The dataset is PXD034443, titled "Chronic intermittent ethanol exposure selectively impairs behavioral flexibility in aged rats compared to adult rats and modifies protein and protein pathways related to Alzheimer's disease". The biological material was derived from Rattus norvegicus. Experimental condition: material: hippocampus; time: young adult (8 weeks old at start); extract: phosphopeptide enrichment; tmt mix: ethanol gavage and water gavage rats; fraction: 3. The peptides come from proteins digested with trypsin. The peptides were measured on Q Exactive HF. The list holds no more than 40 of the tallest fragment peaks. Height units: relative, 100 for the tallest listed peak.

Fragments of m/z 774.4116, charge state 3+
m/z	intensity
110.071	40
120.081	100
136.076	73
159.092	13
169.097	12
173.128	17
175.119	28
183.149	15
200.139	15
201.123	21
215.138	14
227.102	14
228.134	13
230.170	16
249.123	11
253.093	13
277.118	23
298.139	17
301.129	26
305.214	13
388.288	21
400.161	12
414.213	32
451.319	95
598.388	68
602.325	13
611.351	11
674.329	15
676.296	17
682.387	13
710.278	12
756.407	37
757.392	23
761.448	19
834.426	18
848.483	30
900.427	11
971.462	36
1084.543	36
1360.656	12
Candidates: {"YHLPYPEAIFEISYFK[+304.2071]": 0.99}
Mods: a TMTpro tag on K16; Chemical formula: C109[13C]7H162N20[15N]2O28; Calculated mass: 2320.2104 Da; Precursor error: +1.1 ppm; Residues the ladder does not order: Y1-H2, P4-Y5, P6-E7, F10-E11
Assigned peaks:
110.071	40	Imm-H
120.081	100	Imm-F
136.076	73	Imm-Y
159.092	13	unknown
169.097	12	unknown
173.128	17	internal-IS-CO
175.119	28	unknown
183.149	15	unknown
200.139	15	unknown
201.123	21	internal-IS
215.138	14	unknown
227.102	14	internal-PE
228.134	13	unknown
230.170	16	unknown
249.123	11	internal-FE-CO
253.093	13	unknown
277.118	23	internal-FE
298.139	17	internal-PEA
301.129	26	b2
305.214	13	cleaved tag
388.288	21	unknown
400.161	12	unknown
414.213	32	b3
451.319	95	y1
598.388	68	y2
602.325	13	unknown
611.351	11	unknown
674.329	15	b5
676.296	17	unknown
682.387	13	unknown
710.278	12	unknown
756.407	37	unknown
757.392	23	unknown
761.448	19	y3
834.426	18	unknown
848.483	30	y4
900.427	11	b7
971.462	36	b8
1084.543	36	b9
1360.656	12	b11